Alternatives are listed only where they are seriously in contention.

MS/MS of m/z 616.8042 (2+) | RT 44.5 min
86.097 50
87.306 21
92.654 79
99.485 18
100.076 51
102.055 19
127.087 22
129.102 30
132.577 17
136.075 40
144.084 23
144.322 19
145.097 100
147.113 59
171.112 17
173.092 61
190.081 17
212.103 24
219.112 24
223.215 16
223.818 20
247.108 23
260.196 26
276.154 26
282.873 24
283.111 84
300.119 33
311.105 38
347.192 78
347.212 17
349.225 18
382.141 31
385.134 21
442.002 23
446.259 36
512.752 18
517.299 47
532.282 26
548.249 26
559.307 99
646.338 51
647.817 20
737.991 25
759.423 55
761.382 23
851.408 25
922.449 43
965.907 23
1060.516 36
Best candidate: ATGDELEAVAEK
Estimated probability: 99%
Modifications: none | Chemical formula: C51H85N13O22 | Calculated mass: 1231.5932 Da | Bond coverage: 8 of 11 | Protein match: Nascent polypeptide associated complex subunit alpha (ptges3b, A0A671VWV0) | Position in protein: 204-215 | Measured neutral mass: 1231.594 Da
Assigned peaks:
imm(L/I): 86.097
imm(E): 102.055
y(1)-H2O: 129.102
a(2): 145.097
y(1): 147.113
b(2): 173.092
b(3)-H2O: 212.103
y(2): 276.154
y(3): 347.192
y(4): 446.259
y(5): 517.299
y(6): 646.338
y(7): 759.423
y(10): 1060.516
Probably co-isolated: M[+15.9949]YAYEPSDIK [z=2] - y(2) 260.196, b(2) 311.105, b(3) 382.141, y(5) 559.307, y(7) 851.408, y(8) 922.449

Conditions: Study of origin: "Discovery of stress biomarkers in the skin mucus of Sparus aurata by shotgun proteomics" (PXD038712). Species: Sparus aurata. The sample: material: skin mucus; treatment: hypoxia. Protease used: trypsin. Spectra from Q Exactive.